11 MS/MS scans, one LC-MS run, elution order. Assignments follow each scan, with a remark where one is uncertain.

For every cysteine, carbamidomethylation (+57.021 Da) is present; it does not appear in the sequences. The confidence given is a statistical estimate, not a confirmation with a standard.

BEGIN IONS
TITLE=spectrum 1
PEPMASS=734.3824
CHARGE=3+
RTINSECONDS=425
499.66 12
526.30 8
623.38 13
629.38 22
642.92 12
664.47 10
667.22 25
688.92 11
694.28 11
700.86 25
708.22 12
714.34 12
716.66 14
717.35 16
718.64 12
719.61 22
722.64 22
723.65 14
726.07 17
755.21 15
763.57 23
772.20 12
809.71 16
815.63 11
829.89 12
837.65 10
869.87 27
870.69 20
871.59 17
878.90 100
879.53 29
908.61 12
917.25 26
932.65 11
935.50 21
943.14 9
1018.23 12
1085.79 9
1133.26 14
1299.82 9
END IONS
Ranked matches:
1) SNDKPVQKTANTNTTTNAPAK 0.90
Calculated mass: 2200.1084 Da
Intensity explained: 22%
Protein: Translation initiation factor IF-2 (infB, A0A2T5IKA0)
Observed mass: 2200.125 Da
Order taken from the database: S1-D3, P5-Q7, K8-T12, N13-N17, A18-K21
Ions assigned: 878.90 y(17)^2, 717.35 y(14)^2, 642.92 b(12)^2, 908.61 b(17)^2, 943.14 y(18)^2, 526.30 b(10)-H2O^2

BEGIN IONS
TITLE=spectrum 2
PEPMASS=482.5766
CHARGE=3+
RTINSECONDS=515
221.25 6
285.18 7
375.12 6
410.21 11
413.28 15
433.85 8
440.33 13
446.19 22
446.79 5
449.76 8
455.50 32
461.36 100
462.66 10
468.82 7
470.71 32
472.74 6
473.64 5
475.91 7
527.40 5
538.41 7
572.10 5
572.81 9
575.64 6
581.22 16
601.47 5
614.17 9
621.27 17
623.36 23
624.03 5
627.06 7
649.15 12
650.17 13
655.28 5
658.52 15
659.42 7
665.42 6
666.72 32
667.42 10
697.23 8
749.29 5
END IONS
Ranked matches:
1) M[Oxidation]HQFHKVEM[Oxidation]VK 0.99
Calculated mass: 1444.6955 Da
Intensity explained: 18%
Protein: Serine--tRNA ligase (serS, A0A2T5IIC9)
Observed mass: 1444.708 Da
Order taken from the database: M1-H2, Q3-H5, M9-K11
Ions assigned: 621.27 y(5), 581.22 y(9)^2, 413.28 b(3) or b(6)^2, 650.17 y(10)^2 or b(10)^2, 462.66 b(7)^2, 697.23 b(5), 285.18 b(2), 527.40 b(8)^2, 749.29 y(6)

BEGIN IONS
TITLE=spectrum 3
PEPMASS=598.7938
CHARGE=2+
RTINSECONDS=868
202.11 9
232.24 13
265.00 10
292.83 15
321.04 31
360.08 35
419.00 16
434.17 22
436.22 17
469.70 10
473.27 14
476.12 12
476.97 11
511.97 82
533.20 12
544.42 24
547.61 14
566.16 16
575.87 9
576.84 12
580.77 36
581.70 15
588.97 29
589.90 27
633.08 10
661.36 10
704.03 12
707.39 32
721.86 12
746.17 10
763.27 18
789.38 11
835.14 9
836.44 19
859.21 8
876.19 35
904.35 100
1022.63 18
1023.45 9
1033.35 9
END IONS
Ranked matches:
1) YEDQQVISSK 0.99
Calculated mass: 1195.5721 Da
Intensity explained: 34%
Protein: Putative competence-damage inducible protein (cinA, A0A2T5ILK9)
Observed mass: 1195.573 Da
Order taken from the database: Y1-E2, S8-K10
Ions assigned: 904.35 y(8), 876.19 b(7), 321.04 y(3), 434.17 y(4), 763.27 b(6), 533.20 y(5), 789.38 y(7), 746.17 b(6)-NH3, 661.36 y(6), 265.00 a(2), 1033.35 y(9) or b(9)-NH3, 859.21 b(7)-NH3

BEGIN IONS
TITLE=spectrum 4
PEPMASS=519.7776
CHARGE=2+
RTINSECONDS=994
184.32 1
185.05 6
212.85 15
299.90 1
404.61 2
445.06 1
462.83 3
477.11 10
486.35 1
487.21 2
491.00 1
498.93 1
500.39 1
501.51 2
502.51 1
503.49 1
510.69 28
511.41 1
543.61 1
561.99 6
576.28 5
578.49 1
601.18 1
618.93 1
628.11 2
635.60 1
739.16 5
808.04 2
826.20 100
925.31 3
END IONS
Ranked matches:
1) IVSYVGGTDK 0.99
Calculated mass: 1037.5393 Da
Intensity explained: 87%
Protein: DEAD-box ATP-dependent RNA helicase CshB (cshB, A0A2T5ILC8)
Observed mass: 1037.541 Da
Order taken from the database: G6-K10
Ions assigned: 826.20 y(8), 510.69 parent-H2O^2, 212.85 b(2), 477.11 y(5), 561.99 b(5), 185.05 a(2), 576.28 y(6), 739.16 y(7), 925.31 y(9), 404.61 y(8)-H2O^2

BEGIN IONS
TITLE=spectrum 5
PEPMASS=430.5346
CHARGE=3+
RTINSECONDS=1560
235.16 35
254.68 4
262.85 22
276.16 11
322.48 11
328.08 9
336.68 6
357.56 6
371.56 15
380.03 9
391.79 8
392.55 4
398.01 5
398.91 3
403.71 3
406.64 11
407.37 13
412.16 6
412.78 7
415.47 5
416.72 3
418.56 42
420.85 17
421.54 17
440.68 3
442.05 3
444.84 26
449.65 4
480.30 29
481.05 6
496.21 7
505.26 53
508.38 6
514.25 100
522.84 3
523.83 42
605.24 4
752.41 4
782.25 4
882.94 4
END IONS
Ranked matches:
1) DFEKFDTMTR 0.99
Calculated mass: 1288.5758 Da
Intensity explained: 46%
Protein: DEAD-box ATP-dependent RNA helicase CshA (cshA, A0A2T5IF61)
Observed mass: 1288.582 Da
Order taken from the database: D1-F2, K4-D6, T9-R10
Ions assigned: 514.25 y(8)^2, 505.26 y(8)-H2O^2, 235.16 a(2), 262.85 b(2), 407.37 y(3), 276.16 y(2), 391.79 b(6)^2, 508.38 y(4), 605.24 y(5)-H2O, 254.68 y(4)^2, 449.65 y(7)^2, 782.25 b(6)

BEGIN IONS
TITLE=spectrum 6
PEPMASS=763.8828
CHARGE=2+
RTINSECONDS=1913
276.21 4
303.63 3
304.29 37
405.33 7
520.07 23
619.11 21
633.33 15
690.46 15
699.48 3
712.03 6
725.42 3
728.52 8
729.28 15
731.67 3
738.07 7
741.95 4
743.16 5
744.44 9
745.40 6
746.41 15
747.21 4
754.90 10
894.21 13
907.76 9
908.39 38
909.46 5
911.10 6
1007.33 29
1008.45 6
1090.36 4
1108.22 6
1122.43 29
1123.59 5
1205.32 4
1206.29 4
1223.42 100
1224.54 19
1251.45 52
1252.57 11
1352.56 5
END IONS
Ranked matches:
1) FKEDVFQLTDER 0.99
Calculated mass: 1525.7413 Da
Intensity explained: 71%
Protein: Serine--tRNA ligase (serS, A0A2T5IIC9)
Observed mass: 1525.751 Da
Order taken from the database: D4-V5, F6-Q7, L8-D10
Ions assigned: 1223.42 b(10), 1251.45 y(10), 908.39 y(7), 1007.33 y(8) or b(8), 1122.43 y(9), 520.07 y(4) or b(4), 619.11 b(5), 1224.54 b(10) isotope, 633.33 y(5), 690.46 y(11)^2, 894.21 b(7), 1252.57 y(10) isotope, 754.90 parent-H2O^2, 743.16 y(6)-H2O, 909.46 y(7) isotope, 1352.56 b(11), 1123.59 y(9) isotope, 1206.29 b(10)-NH3, 1090.36 b(9)-H2O, 1205.32 b(10)-H2O

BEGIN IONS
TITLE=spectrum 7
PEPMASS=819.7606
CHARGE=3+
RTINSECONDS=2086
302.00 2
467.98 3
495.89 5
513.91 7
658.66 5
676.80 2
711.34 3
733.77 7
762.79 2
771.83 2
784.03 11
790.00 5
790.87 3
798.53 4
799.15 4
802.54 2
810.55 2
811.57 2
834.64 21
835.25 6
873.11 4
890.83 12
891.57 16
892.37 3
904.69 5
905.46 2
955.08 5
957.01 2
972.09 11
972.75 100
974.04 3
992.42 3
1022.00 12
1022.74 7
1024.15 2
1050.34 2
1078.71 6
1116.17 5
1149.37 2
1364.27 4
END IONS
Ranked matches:
1) EGDLVYITTTPSTAMETTVAKTK 0.90
Calculated mass: 2456.2356 Da
Intensity explained: 57%
Protein: Ribonuclease J (rnj, A0A2T5IRE2)
Observed mass: 2456.260 Da
Order taken from the database: E1-D3, T10-K23
Ions assigned: 972.75 y(18)^2, 834.64 y(16)^2, 890.83 y(17)^2, 1022.00 y(19)^2, 784.03 y(15)^2, 513.91 b(5), 1078.71 y(20)^2, 992.42 b(9), 302.00 b(3)

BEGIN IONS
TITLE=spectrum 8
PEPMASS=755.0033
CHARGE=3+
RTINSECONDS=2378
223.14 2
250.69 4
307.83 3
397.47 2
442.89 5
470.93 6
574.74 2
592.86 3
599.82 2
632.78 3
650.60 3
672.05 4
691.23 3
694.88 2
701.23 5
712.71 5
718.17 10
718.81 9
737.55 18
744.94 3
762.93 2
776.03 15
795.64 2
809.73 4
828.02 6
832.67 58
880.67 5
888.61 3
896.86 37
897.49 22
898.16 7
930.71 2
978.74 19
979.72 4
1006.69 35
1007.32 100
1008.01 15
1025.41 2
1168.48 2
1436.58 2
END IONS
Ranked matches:
1) SYGYELDPELDEFYTEHR 0.90
Calculated mass: 2261.9753 Da
Intensity explained: 61%
Protein: Formate acetyltransferase (C8U37_10680, A0A2T5IM95)
Observed mass: 2261.988 Da
Order taken from the database: S1-Y2, P8-R18
Ions assigned: 1007.32 y(16)^2, 832.67 y(13)^2, 896.86 y(14)^2, 978.74 y(15)^2, 776.03 y(12)^2, 718.17 y(11)^2, 470.93 b(4), 828.02 b(7), 442.89 a(4), 250.69 b(2), 632.78 b(11)-H2O^2, 307.83 b(3), 599.82 b(5)

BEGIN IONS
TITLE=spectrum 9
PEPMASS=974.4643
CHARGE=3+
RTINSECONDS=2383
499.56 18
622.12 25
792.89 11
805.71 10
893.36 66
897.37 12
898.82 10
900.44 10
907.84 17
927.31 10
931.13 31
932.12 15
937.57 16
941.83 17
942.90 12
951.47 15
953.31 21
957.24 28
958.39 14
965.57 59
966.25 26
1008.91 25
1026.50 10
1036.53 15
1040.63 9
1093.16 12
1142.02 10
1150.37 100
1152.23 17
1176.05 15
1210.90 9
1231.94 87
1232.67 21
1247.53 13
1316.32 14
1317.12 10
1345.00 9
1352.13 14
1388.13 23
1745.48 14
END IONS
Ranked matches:
1) AAADVFM[Oxidation]MPHDQVGQMAEAGLLYPNTK 0.20
2) AAADVFMMPHDQVGQM[Oxidation]AEAGLLYPNTK 0.20
3) AAADVFMM[Oxidation]PHDQVGQMAEAGLLYPNTK 0.20
Observed mass: 2920.371 Da
Ions assigned under the best match: 1150.37 b(22)^2, 1231.94 b(23)^2, 1008.91 b(19)^2, 622.12 y(5), 1388.13 b(26)^2, 1247.53 y(22)^2, 927.31 y(25)^3, 1142.02 b(22)-NH3^2 or b(22)-H2O^2

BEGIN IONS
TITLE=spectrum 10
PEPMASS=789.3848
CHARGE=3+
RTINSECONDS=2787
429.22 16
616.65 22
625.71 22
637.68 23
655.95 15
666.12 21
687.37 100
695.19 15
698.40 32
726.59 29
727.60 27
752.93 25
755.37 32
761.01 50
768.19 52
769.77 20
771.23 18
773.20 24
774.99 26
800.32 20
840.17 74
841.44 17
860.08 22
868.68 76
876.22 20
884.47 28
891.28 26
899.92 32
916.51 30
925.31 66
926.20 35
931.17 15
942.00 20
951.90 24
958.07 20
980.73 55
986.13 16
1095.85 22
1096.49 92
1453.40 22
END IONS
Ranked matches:
1) M[Oxidation]FNETNQAADLSDILGIENVR 0.90
Calculated mass: 2365.1220 Da
Intensity explained: 43%
Protein: asparagine synthase (glutamine-hydrolyzing) (C8U37_106129, A0A2T5IMF6)
Observed mass: 2365.133 Da
Order taken from the database: M1-N6, Q7-A8, A9-D13, E18-V20
Ions assigned: 687.37 y(6), 1096.49 b(20)^2, 868.68 b(16)^2, 840.17 b(15)^2, 925.31 b(17)^2, 980.73 b(18)-H2O^2, 752.93 b(6), 951.90 b(8), 1453.40 b(13), 800.32 y(7)

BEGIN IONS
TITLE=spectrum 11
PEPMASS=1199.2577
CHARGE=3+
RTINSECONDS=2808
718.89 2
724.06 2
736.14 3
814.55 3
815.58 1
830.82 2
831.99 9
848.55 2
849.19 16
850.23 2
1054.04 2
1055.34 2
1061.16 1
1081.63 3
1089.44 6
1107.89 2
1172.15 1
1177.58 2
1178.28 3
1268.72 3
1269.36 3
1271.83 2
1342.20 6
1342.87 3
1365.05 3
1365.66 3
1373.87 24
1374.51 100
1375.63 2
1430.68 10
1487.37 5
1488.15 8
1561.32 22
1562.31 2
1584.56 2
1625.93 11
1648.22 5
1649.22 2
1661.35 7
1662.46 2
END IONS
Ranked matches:
1) NCAEFNIPLMDIGTANQGIVHM[Oxidation]VGPELGATQPGK 0.55
2) NCAEFNIPLM[Oxidation]DIGTANQGIVHMVGPELGATQPGK 0.30
Protein: 3-isopropylmalate dehydratase large subunit (leuC, A0A2T5IAZ2)
Observed mass: 3594.751 Da
Ions assigned under the best match: 1374.51 y(27)^2, 1561.32 y(30)^2, 849.19 b(7), 1625.93 y(31)^2, 1430.68 y(28)^2, 1488.15 y(29)^2, 1661.35 y(32)^2, 1089.44 y(22)^2, 1648.22 b(31)^2, 1269.36 y(25)^2, 1365.05 y(27)-H2O^2, 736.14 b(6), 1271.83 b(23)^2, 850.23 b(7) isotope

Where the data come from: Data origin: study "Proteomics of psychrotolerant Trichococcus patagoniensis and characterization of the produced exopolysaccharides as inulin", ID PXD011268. Species: Trichococcus patagoniensis. The sample: strain: DSM 18806T; material: cells; treatment: growth at 0 °C; extract: French press lysate, in-gel tryptic digest; fraction: gel slice b. Digestion enzyme: trypsin. Fragmentation was carried out by CID, with LTQ Orbitrap as the instrument. MS2 resolution: low (0.5 m/z tolerance).